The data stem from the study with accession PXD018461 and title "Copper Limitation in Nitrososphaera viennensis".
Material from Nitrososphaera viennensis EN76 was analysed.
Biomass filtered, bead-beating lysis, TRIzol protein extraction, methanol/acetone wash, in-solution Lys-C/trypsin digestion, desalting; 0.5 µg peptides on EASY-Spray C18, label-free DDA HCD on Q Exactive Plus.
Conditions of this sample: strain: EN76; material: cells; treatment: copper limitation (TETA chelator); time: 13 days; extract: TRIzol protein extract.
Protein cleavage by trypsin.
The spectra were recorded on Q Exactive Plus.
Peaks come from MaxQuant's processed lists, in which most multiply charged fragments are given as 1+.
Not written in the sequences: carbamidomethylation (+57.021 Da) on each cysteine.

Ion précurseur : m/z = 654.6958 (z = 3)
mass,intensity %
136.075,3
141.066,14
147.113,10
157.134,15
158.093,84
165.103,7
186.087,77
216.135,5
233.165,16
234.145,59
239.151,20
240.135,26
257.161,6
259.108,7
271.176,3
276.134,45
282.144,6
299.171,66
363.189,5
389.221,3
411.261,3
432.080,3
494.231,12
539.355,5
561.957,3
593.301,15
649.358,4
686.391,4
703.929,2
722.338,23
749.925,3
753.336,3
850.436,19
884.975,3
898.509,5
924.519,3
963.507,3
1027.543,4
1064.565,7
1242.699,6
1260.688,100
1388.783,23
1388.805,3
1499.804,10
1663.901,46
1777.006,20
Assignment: NALFQKPVTLKEVMESK
Match confidence: 99%
Calculated mass: 1961.0656 Da
Precursor mass error: -0.0 ppm
Intensity explained: 82%
Protein: Acetoacetyl-CoA thiolase or ketoacyl-CoA thiolase (NVIE_004940, A0A060HD78)
Position in protein: 165-181
Precursor neutral mass: 1961.066 Da
Peak identities: 147.113 [y1], 158.093 [a2], 186.087 [b2], 216.135 [y2-18], 234.145 [y2], 257.161 [int QK], 271.176 [a3], 276.134 [int FQ], 282.144 [b3-17], 299.171 [b3], 363.189 [y3], 389.221 [int LFQ], 411.261 [int PVTL], 494.231 [y4], 539.355 [int PVTLK], 593.301 [y5], 722.338 [y6], 749.925 [y13-18^2], 850.436 [y7], 898.509 [b8], 924.519 [y16^2], 1064.565 [y9], 1260.688 [y11], 1388.783 [y12], 1499.804 [y13-17], 1663.901 [y14], 1777.006 [y15]